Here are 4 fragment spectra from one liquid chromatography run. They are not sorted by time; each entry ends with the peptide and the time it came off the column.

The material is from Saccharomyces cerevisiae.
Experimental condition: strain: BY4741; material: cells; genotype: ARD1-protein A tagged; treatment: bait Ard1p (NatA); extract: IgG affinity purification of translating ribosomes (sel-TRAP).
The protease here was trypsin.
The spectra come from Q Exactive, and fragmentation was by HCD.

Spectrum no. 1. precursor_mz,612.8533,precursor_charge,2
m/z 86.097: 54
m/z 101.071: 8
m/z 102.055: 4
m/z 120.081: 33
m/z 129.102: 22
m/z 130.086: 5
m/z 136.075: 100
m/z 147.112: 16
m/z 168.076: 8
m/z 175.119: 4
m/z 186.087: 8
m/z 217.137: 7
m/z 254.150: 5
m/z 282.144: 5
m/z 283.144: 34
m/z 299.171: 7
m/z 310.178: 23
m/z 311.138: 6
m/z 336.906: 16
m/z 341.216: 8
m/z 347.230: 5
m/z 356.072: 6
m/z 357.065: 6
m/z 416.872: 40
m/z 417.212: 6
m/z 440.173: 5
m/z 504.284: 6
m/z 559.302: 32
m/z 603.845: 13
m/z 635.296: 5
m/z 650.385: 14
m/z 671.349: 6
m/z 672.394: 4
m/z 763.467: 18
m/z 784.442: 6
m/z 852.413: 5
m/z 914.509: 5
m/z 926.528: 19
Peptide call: QGIYLNLLYK (0.99)
Identified fragments:
m/z 86.10: imm L/I
m/z 101.07: a1
m/z 129.10: y1-H2O
m/z 130.09: y1-NH3
m/z 136.08: imm Y
m/z 147.11: y1
m/z 168.08: b2-H2O
m/z 186.09: b2
m/z 282.14: b3-NH3
m/z 299.17: b3
m/z 310.18: y2
m/z 341.22: internal LNL
m/z 504.28: internal IYLN
m/z 603.85: p-H2O++
m/z 650.39: y5
m/z 671.35: b6-H2O
m/z 763.47: y6
m/z 784.44: b7-H2O
m/z 926.53: y7
tR = 55.6 min

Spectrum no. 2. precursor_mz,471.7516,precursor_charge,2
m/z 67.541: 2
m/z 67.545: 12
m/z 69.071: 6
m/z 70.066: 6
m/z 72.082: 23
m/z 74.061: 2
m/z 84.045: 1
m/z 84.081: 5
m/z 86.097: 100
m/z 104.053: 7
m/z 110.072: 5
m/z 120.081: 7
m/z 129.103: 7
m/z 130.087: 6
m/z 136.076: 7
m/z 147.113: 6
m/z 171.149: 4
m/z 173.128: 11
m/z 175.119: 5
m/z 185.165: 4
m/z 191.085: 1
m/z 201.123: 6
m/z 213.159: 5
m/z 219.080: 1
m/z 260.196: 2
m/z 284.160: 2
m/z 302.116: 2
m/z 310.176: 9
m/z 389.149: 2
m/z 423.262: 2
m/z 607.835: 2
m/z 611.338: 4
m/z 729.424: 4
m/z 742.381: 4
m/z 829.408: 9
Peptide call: ISMSTLYK (0.99)
Identified fragments:
m/z 74.06: imm T
m/z 84.08: imm K-NH3
m/z 86.10: imm L/I
m/z 104.05: imm M
m/z 129.10: y1-H2O
m/z 130.09: y1-NH3
m/z 136.08: imm Y
m/z 147.11: y1
m/z 173.13: a2
m/z 191.09: internal SM-CO
m/z 201.12: b2
m/z 219.08: internal SM
m/z 310.18: y2
m/z 423.26: y3
m/z 611.34: y5
m/z 742.38: y6
m/z 829.41: y7
tR = 33.3 min

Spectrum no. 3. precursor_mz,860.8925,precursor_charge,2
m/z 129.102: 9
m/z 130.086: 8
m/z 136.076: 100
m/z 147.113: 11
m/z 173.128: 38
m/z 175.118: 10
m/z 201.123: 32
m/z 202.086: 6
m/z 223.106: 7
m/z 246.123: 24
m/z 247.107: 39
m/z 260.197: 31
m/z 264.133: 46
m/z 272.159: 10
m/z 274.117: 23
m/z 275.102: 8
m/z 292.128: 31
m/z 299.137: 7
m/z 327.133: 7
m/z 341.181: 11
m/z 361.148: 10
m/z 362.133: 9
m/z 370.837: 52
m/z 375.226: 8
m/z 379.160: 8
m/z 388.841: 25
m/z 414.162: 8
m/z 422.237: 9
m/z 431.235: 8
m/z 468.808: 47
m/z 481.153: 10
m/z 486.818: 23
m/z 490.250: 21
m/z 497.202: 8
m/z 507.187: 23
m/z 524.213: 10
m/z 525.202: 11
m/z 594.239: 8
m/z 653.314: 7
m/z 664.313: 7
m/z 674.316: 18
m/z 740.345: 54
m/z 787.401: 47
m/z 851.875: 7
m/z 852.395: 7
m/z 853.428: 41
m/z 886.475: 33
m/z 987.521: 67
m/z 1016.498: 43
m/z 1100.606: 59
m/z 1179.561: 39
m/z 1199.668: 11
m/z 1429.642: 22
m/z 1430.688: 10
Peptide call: QYSYYYISYDDLK (0.99)
Identified fragments:
m/z 129.10: y1-H2O
m/z 130.09: y1-NH3
m/z 136.08: imm Y
m/z 147.11: y1
m/z 173.13: internal IS-CO
m/z 201.12: internal IS
m/z 260.20: y2
m/z 264.13: a2
m/z 274.12: b2-H2O
m/z 275.10: b2-NH3
m/z 292.13: b2
m/z 299.14: internal YY-CO
m/z 327.13: internal YY
m/z 361.15: b3-H2O
m/z 362.13: b3-NH3
m/z 375.23: y3
m/z 379.16: b3
m/z 414.16: internal YSY
m/z 481.15: internal SYDD
m/z 490.25: y4
m/z 524.21: b4-H2O
m/z 525.20: b4-NH3
m/z 653.31: y5
m/z 740.35: y6
m/z 851.88: p-H2O++
m/z 853.43: y7
m/z 1016.50: y8
m/z 1179.56: y9
m/z 1429.64: y11
tR = 53.5 min

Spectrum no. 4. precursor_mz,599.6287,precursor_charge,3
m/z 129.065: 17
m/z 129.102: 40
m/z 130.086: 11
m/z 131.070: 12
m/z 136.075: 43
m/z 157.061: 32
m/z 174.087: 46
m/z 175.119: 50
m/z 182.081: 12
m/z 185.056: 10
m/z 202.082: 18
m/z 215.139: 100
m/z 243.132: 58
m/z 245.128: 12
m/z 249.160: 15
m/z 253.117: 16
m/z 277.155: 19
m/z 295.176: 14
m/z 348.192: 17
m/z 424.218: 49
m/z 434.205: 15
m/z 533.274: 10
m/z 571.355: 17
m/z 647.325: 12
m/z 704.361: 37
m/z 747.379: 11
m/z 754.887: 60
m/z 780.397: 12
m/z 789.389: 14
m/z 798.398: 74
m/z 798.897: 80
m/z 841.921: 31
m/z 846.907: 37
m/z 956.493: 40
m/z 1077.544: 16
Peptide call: NSSTSSRPFSVNNPFR (0.99)
Identified fragments:
m/z 174.09: a2
m/z 175.12: y1
m/z 185.06: b2-NH3
m/z 202.08: b2
m/z 647.33: y5
m/z 704.36: y12++
m/z 754.89: y13++
m/z 789.39: y14-H2O++
m/z 798.40: y14++
m/z 798.90: y14++ M+1
m/z 841.92: y15++
m/z 1077.54: y9
tR = 34.0 min